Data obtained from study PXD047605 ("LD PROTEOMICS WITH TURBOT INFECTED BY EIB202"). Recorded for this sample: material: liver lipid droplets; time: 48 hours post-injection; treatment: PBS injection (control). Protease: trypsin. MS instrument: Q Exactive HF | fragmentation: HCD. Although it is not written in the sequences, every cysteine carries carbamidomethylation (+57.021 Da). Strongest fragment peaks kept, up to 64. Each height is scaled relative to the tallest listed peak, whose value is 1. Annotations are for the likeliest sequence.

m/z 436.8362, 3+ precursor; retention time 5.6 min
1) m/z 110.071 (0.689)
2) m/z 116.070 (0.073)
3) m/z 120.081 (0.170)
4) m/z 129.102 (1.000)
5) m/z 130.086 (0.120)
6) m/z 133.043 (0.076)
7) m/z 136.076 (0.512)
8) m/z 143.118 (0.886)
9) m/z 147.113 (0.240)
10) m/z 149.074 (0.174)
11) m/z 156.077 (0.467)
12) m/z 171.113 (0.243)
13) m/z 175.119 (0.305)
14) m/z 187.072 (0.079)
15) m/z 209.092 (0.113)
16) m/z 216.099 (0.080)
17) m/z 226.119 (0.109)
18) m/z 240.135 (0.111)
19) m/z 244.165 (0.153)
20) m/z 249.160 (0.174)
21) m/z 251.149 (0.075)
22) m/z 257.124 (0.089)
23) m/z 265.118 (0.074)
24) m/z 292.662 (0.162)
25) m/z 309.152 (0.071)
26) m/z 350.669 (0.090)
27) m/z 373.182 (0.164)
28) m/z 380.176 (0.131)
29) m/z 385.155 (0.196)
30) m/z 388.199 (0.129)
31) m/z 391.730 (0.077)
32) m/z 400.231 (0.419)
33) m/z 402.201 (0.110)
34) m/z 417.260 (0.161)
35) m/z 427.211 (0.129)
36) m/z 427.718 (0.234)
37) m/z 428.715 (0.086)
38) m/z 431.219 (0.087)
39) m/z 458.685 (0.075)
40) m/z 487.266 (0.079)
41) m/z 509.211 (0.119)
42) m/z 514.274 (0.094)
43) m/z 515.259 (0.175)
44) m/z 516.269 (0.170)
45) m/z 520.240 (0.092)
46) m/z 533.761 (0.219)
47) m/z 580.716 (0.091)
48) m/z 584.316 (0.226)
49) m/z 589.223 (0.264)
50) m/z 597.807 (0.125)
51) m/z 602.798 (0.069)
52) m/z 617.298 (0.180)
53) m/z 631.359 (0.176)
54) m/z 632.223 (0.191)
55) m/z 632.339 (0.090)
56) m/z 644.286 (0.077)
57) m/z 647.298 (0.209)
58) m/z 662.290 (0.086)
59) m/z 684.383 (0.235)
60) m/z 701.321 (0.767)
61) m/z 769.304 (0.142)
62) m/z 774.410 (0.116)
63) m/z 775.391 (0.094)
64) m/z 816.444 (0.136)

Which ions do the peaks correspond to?
156.08 is y1 +H; 257.12 is y2 +T; 769.30 is y6; 385.16 is y6++; 458.69 is y7++ +F; 509.21 is y8++ +T; 589.22 is y9++ +C; 580.72 is y9-NH3++; 110.07 is imm H; 120.08 is imm F; 133.04 is imm C(cam)

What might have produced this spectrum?
MCTFHSCQTH, probability 99%

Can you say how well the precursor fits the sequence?
The computed m/z is 436.8355; the error is therefore +1.7 ppm.